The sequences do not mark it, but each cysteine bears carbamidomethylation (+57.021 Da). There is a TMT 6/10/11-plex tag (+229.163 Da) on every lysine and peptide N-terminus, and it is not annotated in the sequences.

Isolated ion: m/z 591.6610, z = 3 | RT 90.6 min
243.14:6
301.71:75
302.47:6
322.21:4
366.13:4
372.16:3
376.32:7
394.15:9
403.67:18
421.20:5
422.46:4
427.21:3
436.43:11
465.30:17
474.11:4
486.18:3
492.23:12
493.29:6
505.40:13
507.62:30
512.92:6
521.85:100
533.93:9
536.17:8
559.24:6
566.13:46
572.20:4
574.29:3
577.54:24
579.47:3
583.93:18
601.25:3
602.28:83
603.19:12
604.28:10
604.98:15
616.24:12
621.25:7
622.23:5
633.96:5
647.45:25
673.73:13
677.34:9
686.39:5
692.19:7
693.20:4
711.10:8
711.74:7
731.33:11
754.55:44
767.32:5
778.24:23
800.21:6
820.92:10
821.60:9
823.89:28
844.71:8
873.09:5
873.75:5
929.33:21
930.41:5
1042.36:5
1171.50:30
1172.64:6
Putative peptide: DVELNELEPEK
Estimated confidence: 99%
Modifications: only the fixed ones | Calculated mass: 1771.9609 Da | Matched intensity: 43% | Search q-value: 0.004 | Order taken from the database: D1-L4
Peak assignments:
m/z 521.85: b7++
m/z 602.28: y3
m/z 301.71: y3++
m/z 1171.50: b8
m/z 929.33: b6
m/z 465.30: b6++
m/z 505.40: y2
m/z 603.19: y3 M+1
m/z 731.33: y4
m/z 376.32: y1
m/z 1172.64: b8 M+1
m/z 800.21: b5
m/z 1042.36: b7
m/z 686.39: b4
m/z 930.41: b6 M+1
m/z 366.13: y4++

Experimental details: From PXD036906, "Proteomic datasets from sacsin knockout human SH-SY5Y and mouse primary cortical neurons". The biological material was derived from Mus musculus. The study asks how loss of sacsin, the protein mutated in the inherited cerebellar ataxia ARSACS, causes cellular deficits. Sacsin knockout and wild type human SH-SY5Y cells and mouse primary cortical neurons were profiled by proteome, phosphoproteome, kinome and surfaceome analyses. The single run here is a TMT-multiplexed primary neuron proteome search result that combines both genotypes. Proteolysis: trypsin. Ion dissociation was performed by CID. Expect fragment mass errors of up to 0.5 m/z.